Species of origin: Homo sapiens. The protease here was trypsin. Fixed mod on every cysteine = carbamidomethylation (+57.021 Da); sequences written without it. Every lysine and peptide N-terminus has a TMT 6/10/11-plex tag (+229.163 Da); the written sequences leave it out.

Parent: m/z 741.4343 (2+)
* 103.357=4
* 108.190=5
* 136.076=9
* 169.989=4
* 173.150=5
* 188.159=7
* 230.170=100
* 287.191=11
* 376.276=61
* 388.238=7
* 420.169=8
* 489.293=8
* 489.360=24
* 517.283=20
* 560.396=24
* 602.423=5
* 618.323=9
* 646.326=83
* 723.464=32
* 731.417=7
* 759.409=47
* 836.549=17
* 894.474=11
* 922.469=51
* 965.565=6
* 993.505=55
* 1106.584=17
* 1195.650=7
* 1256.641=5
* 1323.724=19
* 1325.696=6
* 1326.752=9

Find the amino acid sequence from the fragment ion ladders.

Converting the precursor at m/z 741.4343 (2+) to neutral mass gives 1480.854 Da.

From a start of water plus a proton (19.018), the y ions read from the C-terminal end:
y1 376.276: +357.258 = K(+229.16)
y2 489.360: +113.084 = L/I
y3 560.396: +71.036 = A
y4 723.464: +163.068 = Y
y5 836.549: +113.085 = L/I
Intact peptide (MH+) less the final y ion: 645.31 = an open gap

b series, read from the N-terminus, starting from a proton (1.007):
b1 287.191: +286.184 = G with the terminal +229.16
b2 388.238: +101.047 = T
b3 517.283: +129.045 = E
b4 646.326: +129.043 = E
b5 759.409: +113.083 = L/I
b6 922.469: +163.060 = Y
b7 993.505: +71.036 = A
b8 1106.584: +113.079 = L/I
Step from the final b ion to the whole peptide (MH+ - H2O): 357.27 = K(+229.16)

The match is the peptide GTEELYAIK. Its calculated mass is 1480.854 Da. These steps cannot tell L from I.

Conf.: almost certain
Identified fragments: imm(Y) (136.076) | tag ion (230.170) | b1 (287.191) | y1 (376.276) | b2 (388.238) | a3 (489.293) | y2 (489.360) | b3 (517.283) | y3 (560.396) | b4 (646.326) | y4 (723.464) | a5 (731.417) | b5 (759.409) | y5 (836.549) | a6 (894.474) | b6 (922.469) | b7 (993.505) | b8 (1106.584)